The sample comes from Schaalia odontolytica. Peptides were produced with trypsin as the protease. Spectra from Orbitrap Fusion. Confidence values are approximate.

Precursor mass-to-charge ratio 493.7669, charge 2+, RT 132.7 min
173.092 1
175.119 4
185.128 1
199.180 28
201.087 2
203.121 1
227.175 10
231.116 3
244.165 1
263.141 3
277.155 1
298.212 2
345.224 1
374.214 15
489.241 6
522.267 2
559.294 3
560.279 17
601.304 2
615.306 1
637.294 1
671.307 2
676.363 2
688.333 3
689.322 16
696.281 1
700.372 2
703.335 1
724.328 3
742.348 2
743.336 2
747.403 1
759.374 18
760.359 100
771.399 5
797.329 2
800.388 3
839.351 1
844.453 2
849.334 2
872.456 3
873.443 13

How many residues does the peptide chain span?
Length: 9 residues.

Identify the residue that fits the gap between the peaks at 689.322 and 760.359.
Peak-to-peak difference 71.037; matches alanine (A), residue mass 71.037.

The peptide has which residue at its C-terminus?
Arginine, R.

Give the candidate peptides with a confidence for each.
* IIAEANAER 99%

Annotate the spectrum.
internal-AE-CO 173.092; y1 175.119; internal-IA 185.128; a2 199.180; internal-AE 201.087; b2 227.175; b3 298.212; y4 489.241; y5 560.279; y6-H2O 671.307; y6 689.322; y7-H2O 742.348; y7-NH3 743.336; y7 760.359; y8 873.443

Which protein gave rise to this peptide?
Cell wall synthesis protein Wag31 (NCTC9935_01500, A0A2X0VQK2), residues 127 to 135 (not unique: other genes encoding it, 1).